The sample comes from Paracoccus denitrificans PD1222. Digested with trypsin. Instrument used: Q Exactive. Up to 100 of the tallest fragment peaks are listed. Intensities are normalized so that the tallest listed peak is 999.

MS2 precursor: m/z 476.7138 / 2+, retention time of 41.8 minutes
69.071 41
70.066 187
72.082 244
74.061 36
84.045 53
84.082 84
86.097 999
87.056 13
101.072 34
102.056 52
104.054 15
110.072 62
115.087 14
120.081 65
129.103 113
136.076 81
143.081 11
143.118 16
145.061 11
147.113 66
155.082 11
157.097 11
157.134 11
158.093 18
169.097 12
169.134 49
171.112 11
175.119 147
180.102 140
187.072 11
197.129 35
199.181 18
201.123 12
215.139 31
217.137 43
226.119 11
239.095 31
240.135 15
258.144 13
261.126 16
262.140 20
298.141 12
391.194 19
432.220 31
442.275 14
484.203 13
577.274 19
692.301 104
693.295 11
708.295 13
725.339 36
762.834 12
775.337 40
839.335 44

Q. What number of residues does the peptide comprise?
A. 7 amino acid residues.

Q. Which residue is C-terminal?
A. That is arginine (R).

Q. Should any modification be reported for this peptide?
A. Yes, this peptide carries oxidation on M2.

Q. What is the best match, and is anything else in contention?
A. IM[Oxidation]DWTDR
Est. probability: 99%
Other contenders: n/a

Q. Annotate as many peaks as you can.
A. 175.12 is y1; 391.19 is y3; 577.27 is y4; 692.30 is y5; 839.34 is y6; 261.13 is b2; 158.09 is y1-NH3; 775.34 is y6-CH4SO; 197.13 is b2-CH4SO; 74.06 is imm. T; 86.10 is imm. L/I; 104.05 is imm. M

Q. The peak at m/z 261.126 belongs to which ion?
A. The ion at m/z 261.126 is b2, corresponding to the first 2 residues (IM), charge 1+.

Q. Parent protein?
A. Beta-ketoacyl-[acyl-carrier-protein] synthase III (fabH, A1B364), residues 146 to 152.

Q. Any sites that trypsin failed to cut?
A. None were missed.